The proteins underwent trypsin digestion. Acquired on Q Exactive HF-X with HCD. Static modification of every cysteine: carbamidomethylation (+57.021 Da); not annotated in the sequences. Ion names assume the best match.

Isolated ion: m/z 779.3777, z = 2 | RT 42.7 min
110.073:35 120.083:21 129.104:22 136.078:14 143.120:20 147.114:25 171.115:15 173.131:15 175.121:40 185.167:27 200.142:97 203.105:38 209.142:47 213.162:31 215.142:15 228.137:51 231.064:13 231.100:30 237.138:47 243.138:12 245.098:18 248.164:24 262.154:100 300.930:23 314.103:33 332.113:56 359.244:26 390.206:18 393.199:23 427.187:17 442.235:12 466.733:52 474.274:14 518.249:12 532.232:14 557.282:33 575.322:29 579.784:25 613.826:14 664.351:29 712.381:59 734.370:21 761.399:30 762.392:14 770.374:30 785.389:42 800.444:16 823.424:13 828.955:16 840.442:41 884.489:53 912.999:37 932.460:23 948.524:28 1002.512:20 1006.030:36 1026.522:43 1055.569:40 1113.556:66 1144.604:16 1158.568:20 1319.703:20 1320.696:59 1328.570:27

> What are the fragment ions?
175.121: y1
359.244: y3
474.274: y4
575.322: y5
712.381: y6
840.442: y7
1026.522: y8
1113.556: y9
557.282: y9^2
613.826: y10^2
664.351: y11^2
231.064: b2
332.113: b3
532.232: b5
314.103: b3-18
427.187: b4-18
770.374: precursor-18^2
110.073: immonium H

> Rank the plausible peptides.
DDTLSWQHTDAIR
Confidence in the match: 0.99

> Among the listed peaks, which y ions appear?
y1, y3, y4, y5, y6, y7, y8, y9, y10 and y11.